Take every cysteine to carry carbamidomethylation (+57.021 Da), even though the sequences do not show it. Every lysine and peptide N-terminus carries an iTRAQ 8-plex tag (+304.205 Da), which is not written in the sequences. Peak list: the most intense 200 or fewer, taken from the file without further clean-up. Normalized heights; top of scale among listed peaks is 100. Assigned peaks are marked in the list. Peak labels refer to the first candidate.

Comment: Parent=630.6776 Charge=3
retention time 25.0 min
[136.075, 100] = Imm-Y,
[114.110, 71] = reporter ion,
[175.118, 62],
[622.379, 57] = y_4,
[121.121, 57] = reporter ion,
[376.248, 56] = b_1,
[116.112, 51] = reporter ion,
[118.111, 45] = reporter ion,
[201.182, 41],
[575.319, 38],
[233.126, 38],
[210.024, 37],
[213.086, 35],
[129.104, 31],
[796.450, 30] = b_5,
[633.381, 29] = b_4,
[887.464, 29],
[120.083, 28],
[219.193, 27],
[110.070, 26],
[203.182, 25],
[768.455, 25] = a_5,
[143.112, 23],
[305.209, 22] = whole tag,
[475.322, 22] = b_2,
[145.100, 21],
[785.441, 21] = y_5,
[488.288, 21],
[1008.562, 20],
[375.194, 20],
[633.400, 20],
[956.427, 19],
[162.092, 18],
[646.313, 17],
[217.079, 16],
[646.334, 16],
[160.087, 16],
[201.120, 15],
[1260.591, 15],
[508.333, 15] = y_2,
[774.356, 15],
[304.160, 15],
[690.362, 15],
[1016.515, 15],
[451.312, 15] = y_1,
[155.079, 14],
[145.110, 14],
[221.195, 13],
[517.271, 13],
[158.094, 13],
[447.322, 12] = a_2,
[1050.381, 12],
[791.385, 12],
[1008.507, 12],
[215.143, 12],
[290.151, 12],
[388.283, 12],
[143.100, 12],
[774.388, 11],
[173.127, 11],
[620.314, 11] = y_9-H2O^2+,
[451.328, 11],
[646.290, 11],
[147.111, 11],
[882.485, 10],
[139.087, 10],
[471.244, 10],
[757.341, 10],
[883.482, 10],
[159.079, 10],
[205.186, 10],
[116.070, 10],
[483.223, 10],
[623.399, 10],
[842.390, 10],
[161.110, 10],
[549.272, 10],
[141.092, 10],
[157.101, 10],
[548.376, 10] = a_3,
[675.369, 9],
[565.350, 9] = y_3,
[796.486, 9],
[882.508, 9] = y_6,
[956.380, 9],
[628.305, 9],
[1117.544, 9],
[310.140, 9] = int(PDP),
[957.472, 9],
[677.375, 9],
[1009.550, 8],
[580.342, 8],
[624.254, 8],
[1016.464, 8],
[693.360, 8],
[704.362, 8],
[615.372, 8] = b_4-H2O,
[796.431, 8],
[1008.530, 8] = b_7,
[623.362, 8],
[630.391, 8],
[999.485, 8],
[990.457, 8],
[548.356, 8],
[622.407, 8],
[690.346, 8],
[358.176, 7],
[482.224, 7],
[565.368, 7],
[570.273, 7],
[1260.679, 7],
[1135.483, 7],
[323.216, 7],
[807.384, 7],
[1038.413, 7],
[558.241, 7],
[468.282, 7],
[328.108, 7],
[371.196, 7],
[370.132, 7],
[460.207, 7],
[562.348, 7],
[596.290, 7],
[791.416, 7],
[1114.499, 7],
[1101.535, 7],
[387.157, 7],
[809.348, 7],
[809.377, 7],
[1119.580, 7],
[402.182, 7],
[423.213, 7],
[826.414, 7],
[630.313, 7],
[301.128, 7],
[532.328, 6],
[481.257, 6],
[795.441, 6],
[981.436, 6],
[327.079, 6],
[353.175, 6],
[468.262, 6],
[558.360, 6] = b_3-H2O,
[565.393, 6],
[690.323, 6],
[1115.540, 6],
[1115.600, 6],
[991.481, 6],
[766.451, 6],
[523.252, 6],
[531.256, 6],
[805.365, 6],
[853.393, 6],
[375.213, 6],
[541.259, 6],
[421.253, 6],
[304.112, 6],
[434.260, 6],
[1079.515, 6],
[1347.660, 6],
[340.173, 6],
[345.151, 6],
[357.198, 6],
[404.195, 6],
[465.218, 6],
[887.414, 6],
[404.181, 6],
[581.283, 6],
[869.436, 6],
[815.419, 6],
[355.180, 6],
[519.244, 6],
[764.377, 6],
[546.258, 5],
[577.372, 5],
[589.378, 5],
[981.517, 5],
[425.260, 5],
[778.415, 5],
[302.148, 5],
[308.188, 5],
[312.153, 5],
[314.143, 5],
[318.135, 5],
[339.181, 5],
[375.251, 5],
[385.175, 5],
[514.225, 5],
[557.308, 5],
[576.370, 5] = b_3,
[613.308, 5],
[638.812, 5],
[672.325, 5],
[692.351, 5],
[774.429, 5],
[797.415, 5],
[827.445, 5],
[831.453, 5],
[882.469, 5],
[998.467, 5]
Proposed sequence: AVTGYPDPYGGGK
Assignment confidence: 99%
Monoisotopic mass: 1889.0144 Da
Mass error: -1.8 ppm
Bond coverage: 11 of 12
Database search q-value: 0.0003
Source protein: Epiplakin 1 (EPPK1, A0ABI7VST6)
Observed mass: 1889.011 Da

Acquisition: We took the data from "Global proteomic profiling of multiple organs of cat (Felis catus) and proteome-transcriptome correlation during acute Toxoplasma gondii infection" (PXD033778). Sample origin: Felis catus. Sample details: time: 7 days post-infection. Cleaved with trypsin. Instrument of acquisition: TripleTOF 5600.